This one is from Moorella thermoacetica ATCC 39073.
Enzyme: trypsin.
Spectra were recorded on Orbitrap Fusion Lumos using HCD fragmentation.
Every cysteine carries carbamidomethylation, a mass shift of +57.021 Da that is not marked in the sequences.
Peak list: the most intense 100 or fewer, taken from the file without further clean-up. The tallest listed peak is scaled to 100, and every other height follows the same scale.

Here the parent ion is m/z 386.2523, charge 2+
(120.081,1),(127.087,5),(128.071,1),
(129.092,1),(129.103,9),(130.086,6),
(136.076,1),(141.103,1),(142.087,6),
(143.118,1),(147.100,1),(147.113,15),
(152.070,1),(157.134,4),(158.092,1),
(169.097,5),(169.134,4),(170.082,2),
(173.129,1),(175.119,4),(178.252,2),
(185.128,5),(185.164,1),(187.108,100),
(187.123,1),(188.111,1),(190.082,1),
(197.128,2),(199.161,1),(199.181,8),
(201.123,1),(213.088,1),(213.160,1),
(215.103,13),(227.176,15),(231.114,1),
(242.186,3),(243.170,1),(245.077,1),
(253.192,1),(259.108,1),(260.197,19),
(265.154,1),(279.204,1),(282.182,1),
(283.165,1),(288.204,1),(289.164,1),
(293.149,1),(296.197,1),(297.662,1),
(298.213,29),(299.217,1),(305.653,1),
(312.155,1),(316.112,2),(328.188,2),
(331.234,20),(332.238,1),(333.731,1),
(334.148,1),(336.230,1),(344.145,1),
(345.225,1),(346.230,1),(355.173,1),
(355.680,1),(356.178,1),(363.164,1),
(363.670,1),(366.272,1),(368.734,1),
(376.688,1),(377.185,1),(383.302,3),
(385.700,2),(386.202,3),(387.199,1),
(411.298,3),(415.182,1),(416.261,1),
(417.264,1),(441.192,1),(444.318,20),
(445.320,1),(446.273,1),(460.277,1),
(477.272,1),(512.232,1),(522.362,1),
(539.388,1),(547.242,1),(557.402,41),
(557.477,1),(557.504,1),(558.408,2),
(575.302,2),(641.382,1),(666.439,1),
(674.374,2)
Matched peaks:
y1 147.11
y2 260.20
y3 331.23
y4 444.32
y5 557.40
y5 2+ 279.20
b2 215.10
b3 328.19
y1-H2O 129.10
y1-NH3 130.09
y2-H2O 242.19
y2-NH3 243.17
a2 187.11
LA-CO internal 157.13
LA internal 185.13
VL-CO internal 185.16
LL-CO internal 199.18
VL internal 213.16
LL internal 227.18
LLA internal 298.21
LLAL internal 411.30
a2 isotope 188.11
LLA internal isotope 299.22
y3 isotope 332.24
y4 isotope 445.32
y5 isotope 558.41
What it could be:
1. DVLLALK: 0.99
Modifications: none; Monoisotopic mass: 770.4902 Da; Bond coverage: 5 of 6; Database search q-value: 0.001; Precursor neutral mass: 770.490 Da; Order not shown by the fragments: D1-V2